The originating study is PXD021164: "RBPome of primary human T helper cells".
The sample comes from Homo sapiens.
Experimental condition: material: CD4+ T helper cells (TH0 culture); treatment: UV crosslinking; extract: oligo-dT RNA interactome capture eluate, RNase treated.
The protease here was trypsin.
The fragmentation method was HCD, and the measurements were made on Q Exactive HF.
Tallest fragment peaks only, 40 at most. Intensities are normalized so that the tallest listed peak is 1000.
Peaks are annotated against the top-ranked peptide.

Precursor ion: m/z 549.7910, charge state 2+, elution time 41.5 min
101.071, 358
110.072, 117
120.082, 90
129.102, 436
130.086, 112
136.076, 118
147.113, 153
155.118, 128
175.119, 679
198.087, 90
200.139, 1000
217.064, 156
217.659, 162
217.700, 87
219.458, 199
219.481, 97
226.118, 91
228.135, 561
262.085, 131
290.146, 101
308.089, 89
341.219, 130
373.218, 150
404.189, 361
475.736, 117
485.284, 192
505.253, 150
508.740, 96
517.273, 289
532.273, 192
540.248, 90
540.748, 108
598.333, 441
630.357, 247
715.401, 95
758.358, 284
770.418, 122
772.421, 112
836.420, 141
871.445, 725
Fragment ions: y1 +R (175.119), y3 +PT (373.218), y5 +PQ (598.333), y6 +C(cam) (758.358), y7 +L (871.445), b2 +(cam)-AV (228.135), b3 +L (341.219), a1 (101.071), a2 (200.139), int. PQ (226.118)
Peptide call: (cam)-AVLC(cam)PQPTR
How sure: 70%
Observed mass: 1097.567 Da